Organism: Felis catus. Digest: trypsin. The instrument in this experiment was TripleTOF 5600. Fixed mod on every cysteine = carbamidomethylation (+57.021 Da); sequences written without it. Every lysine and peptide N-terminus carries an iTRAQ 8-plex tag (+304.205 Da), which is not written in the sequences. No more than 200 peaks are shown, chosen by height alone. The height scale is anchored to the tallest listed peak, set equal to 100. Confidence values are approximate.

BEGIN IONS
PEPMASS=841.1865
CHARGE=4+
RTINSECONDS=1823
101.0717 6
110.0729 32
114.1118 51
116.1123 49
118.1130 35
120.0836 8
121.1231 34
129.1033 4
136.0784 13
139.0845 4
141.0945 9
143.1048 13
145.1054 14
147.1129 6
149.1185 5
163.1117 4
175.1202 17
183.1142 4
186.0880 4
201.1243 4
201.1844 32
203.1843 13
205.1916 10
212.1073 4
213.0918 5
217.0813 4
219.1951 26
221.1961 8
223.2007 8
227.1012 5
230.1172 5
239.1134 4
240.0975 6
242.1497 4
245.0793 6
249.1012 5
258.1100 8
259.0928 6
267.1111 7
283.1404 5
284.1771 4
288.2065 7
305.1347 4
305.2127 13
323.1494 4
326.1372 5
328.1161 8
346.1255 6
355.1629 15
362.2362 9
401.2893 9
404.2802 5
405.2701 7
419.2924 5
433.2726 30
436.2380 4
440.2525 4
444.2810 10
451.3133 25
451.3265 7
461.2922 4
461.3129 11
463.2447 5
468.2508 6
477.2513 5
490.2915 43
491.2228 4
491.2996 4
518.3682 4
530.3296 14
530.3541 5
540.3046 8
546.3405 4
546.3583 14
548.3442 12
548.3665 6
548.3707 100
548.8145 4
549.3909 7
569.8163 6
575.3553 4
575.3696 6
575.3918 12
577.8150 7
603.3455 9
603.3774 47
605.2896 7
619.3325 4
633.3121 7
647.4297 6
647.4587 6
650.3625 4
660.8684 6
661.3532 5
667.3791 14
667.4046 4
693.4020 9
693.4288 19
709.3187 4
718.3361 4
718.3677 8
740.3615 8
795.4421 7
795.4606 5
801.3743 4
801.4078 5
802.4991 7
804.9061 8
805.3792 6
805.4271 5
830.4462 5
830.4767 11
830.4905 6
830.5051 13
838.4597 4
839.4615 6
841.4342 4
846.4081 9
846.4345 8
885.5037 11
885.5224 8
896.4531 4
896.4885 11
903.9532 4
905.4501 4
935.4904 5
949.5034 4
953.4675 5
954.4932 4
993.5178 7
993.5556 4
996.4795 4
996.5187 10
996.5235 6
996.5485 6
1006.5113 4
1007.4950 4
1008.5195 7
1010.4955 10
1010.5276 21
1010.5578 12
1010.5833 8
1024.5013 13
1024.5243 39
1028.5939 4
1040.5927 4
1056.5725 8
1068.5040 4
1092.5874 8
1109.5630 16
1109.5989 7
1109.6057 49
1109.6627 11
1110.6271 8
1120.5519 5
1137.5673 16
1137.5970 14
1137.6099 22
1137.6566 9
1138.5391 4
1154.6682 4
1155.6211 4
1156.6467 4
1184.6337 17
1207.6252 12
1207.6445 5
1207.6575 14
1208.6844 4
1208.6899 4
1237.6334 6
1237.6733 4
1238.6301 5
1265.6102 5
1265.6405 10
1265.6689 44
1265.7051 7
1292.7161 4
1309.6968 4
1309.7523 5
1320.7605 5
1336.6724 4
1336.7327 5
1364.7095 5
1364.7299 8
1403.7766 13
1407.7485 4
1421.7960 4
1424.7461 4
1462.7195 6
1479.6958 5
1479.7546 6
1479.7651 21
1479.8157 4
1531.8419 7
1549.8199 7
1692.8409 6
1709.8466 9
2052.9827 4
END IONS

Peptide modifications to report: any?
Negative.

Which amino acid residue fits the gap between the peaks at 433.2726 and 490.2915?
Taking the difference yields 57.0189, in agreement with glycine (G), residue mass 57.0215.

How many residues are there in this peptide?
28 residues long.

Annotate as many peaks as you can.
reporter	114.1118
reporter	116.1123
y9	1109.6057
b4	603.3774
b3	490.2915
reporter	118.1130
H immonium	110.0729
b2	433.2726
y8	1010.5276
y1	175.1202
y5	667.3791
y4	530.3296
b10	1207.6575
cleaved tag	305.2127
b12-H2O	1403.7766
y7	896.4885
b7	885.5037
b1	362.2362
y3	401.2893
b9²⁺	540.3046
y9-NH3	1092.5874
b13	1549.8199
y8-NH3	993.5178
y6	795.4421
y2	288.2065
b13-H2O	1531.8419
a2	405.2701
b14²⁺	839.4615
b11²⁺	660.8684
Q immonium	101.0717
b14-H2O²⁺	830.4462
internal-PGQ	283.1404
y5-NH3	650.3625
y12	1424.7461
b12	1421.7960
b3 13C	491.2996
b17	2052.9827
y10	1208.6844
y11-NH3	1292.7161
y12-NH3	1407.7485
y11	1309.6968
internal-AGI	242.1497

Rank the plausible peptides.
GAGIPGQHGQITQQEMDTVVNTQHEILR
Chance of being right: 0.99
Runners-up: none

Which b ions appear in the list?
b1, b2, b3, b4, b7, b9, b10, b11, b12, b13, b14 and b17.